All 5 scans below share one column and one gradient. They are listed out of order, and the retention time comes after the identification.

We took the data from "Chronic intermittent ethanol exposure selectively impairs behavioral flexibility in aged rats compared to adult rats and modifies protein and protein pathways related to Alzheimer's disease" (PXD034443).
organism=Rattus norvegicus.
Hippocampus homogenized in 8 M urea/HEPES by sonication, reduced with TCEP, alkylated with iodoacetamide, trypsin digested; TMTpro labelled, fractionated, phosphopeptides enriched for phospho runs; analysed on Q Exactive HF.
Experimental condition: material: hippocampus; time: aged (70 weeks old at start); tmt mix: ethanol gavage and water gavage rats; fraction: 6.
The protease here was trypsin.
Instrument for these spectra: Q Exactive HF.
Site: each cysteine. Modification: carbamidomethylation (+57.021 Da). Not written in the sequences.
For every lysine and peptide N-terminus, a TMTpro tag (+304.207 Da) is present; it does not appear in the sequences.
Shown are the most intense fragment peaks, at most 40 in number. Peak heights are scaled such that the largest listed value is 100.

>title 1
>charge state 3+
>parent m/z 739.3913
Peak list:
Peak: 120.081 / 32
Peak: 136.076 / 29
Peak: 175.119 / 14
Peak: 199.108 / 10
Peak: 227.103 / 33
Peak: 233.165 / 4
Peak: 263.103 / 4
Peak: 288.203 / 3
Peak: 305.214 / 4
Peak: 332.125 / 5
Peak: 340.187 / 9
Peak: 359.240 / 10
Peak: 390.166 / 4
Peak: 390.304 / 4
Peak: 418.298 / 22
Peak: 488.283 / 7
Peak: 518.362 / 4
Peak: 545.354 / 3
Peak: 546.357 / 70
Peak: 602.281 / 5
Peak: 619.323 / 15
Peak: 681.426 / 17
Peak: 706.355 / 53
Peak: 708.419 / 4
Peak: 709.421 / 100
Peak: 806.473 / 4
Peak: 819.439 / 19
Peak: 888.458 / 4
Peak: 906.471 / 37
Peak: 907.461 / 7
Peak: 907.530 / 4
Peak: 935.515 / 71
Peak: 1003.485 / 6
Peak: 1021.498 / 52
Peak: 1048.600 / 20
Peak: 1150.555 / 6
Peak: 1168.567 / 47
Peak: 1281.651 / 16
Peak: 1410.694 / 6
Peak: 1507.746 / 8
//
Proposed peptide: LQYPELFDSLSMEALR
Conf.: 99%
Identified fragments:
y_1	175.12
y_2	288.20
y_3	359.24
y_4	488.28
y_5	619.32
y_6	706.36
y_7	819.44
y_8	906.47
y_9	1021.50
y_10	1168.57
y_11	1281.65
y_12	1410.69
y_13	1507.75
b_1	418.30
b_2	546.36
b_3	709.42
b_4	806.47
b_5	935.52
b_6	1048.60
y_8-H2O	888.46
y_9-H2O	1003.49
y_10-H2O	1150.56
a_1	390.30
a_2	518.36
a_3	681.43
internal PE-CO	199.11
internal PE	227.10
internal FD	263.10
internal MEA	332.13
internal PEL	340.19
internal YPE	390.17
internal PELFD	602.28
immonium F	120.08
immonium Y	136.08
intact tag	305.21
Elution time: 99.4 minutes

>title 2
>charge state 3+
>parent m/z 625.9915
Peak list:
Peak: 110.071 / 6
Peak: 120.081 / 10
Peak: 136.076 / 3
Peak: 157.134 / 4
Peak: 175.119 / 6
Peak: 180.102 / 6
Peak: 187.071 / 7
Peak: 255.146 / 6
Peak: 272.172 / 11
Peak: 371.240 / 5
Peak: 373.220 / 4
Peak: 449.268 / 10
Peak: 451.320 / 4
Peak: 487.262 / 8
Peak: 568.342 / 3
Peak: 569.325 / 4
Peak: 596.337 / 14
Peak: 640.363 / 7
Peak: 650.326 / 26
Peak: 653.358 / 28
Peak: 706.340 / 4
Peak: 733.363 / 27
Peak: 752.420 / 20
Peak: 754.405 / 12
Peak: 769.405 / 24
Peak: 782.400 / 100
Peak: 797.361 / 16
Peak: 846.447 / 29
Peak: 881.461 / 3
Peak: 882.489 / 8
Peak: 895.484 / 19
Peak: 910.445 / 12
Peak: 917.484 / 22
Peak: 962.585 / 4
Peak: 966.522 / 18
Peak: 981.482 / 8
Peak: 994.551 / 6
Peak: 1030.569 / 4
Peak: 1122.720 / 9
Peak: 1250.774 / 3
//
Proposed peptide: GSFGELALM[Oxidation]YNTPR
Conf.: 99%
Identified fragments:
y_1	175.12
y_2	272.17
y_3	373.22
y_4	487.26
y_5	650.33
y_6	797.36
y_7	910.45
y_8	981.48
b_2	449.27
b_3	596.34
b_4	653.36
b_5	782.40
b_6	895.48
b_7	966.52
y_2-NH3	255.15
y_6-CH4SO	733.36
y_7-CH4SO	846.45
y_8-CH4SO	917.48
y_9-CH4SO	1030.57
a_3	568.34
a_5	754.41
internal GE	187.07
immonium F	120.08
immonium Y	136.08
Elution time: 72.3 minutes

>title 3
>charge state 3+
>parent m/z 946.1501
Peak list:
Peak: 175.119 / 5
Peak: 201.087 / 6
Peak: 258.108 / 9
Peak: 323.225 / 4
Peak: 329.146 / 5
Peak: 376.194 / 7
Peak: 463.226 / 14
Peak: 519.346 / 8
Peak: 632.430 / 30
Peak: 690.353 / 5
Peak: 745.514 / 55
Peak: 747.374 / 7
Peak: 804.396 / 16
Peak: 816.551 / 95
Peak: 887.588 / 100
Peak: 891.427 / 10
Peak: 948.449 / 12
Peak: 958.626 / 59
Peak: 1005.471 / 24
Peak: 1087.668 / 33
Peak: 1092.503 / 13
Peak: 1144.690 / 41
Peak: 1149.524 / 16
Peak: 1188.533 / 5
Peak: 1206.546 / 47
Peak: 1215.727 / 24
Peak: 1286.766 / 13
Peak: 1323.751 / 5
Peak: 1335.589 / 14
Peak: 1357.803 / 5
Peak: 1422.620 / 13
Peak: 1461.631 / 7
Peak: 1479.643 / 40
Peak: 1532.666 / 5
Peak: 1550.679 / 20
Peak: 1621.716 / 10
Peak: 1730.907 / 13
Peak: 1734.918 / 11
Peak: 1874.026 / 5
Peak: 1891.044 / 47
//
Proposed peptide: TLLLAAAEGAAAGSEGGSGGSGGGGISGGSR
Conf.: 99%
Identified fragments:
y_1	175.12
y_4	376.19
y_5	463.23
y_8	690.35
y_9	747.37
y_10	804.40
y_11	891.43
y_12	948.45
y_13	1005.47
y_14	1092.50
y_15	1149.52
y_16	1206.55
y_17	1335.59
y_18	1422.62
y_19	1479.64
y_20	1550.68
y_21	1621.72
b_2	519.35
b_3	632.43
b_4	745.51
b_5	816.55
b_6	887.59
b_7	958.63
b_8	1087.67
b_9	1144.69
b_10	1215.73
b_11	1286.77
b_12	1357.80
y_16-H2O	1188.53
y_19-H2O	1461.63
y_20-H2O	1532.67
internal AE	201.09
internal AEG	258.11
internal AAEG	329.15
Elution time: 78.9 minutes

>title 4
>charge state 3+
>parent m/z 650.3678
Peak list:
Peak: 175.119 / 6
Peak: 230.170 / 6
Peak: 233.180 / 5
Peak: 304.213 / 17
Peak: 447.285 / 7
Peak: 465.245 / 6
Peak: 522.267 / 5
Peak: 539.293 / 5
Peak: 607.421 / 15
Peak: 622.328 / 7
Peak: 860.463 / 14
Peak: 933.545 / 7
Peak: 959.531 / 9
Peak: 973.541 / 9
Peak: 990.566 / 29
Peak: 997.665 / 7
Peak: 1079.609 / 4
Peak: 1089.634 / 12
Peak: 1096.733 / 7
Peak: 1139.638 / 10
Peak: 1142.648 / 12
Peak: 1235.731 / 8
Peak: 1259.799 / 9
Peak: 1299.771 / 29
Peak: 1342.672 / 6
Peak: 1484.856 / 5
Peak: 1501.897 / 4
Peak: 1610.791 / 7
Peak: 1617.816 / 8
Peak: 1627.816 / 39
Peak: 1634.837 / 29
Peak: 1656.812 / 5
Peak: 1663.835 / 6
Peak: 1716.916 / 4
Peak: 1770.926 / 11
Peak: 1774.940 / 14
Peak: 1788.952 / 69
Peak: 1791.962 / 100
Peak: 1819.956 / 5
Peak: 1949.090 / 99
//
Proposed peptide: CGQPLVGPNDKR
Conf.: 99%
Identified fragments:
y_1	175.12
y_2	607.42
y_2 2+	304.21
y_5	933.55
y_6	990.57
y_7	1089.63
y_9	1299.77
y_11	1484.86
b_1	465.25
b_2	522.27
b_5	860.46
b_6	959.53
b_10	1342.67
y_6-NH3	973.54
a_3	622.33
p	1949.09
Elution time: 35.3 minutes

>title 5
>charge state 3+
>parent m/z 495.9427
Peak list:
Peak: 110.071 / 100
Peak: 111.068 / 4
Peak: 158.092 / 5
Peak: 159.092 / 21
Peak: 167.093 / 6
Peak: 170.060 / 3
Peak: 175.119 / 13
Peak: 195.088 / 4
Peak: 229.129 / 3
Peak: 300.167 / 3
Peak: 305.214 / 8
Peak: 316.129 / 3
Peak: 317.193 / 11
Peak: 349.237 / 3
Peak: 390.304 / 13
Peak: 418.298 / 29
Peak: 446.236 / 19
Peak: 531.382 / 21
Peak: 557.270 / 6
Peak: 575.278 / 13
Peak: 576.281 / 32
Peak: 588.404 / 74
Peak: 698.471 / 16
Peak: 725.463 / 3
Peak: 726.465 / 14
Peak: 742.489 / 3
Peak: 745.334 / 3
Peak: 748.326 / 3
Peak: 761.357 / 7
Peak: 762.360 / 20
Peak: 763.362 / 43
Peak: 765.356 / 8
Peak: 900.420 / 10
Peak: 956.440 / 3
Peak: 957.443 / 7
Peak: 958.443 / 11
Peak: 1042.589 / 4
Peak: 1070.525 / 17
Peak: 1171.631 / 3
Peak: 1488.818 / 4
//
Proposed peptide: LLGHWEEAAR
Conf.: 99%
Identified fragments:
y_1	175.12
y_3	317.19
y_4	446.24
y_5	575.28
y_6	761.36
b_1	418.30
b_2	531.38
b_3	588.40
b_4	725.46
y_1-NH3	158.09
y_2-NH3	229.13
y_3-NH3	300.17
y_5-H2O	557.27
a_1	390.30
internal GH-CO	167.09
internal GH	195.09
internal WE	316.13
immonium H	110.07
immonium W	159.09
intact tag	305.21
Elution time: 52.9 minutes